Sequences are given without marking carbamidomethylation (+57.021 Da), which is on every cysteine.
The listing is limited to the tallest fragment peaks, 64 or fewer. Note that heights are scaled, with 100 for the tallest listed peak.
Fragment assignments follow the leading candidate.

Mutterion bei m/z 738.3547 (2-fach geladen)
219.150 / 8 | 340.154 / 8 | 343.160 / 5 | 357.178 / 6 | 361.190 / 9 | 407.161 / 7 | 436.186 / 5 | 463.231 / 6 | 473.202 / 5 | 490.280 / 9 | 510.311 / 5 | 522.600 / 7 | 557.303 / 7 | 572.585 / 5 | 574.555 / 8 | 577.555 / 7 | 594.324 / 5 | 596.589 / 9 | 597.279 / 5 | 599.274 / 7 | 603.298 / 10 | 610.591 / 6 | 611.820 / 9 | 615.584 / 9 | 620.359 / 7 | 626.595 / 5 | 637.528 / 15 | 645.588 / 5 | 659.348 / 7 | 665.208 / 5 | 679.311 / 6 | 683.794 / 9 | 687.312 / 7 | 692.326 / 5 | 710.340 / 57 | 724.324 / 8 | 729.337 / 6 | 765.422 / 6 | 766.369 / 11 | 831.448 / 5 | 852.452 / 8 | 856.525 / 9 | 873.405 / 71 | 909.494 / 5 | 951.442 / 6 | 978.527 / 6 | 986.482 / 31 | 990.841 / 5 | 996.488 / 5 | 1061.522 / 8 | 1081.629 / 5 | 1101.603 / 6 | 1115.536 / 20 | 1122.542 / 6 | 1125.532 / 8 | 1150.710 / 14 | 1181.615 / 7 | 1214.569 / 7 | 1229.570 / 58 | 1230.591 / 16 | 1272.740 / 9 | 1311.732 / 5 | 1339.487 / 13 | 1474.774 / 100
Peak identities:
m/z 710.340: y_6+
m/z 873.405: y_7+ +Y
m/z 986.482: y_8+ +L
m/z 1115.536: y_9+ +E
m/z 1229.570: y_10+ +N
m/z 361.190: b_3+ +FVN
m/z 603.298: b_5+ +EL
m/z 766.369: b_6+ +Y
m/z 1214.569: b_10+
m/z 692.326: y_6-H2O+
m/z 473.202: b_4-NH3+
m/z 219.150: a_2+
m/z 343.160: internal VNE
Top hit: FVNELYADVYSR [high]
Modifications: none; Formula: C68H98N16O21; Error: -9.7 ppm; Explained intensity: 39%; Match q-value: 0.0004; Order taken from the database: F1-V2, A7-Y10, S11-R12

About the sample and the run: Digestion of the proteins employed trypsin. Note that the instrument was timsTOF Pro.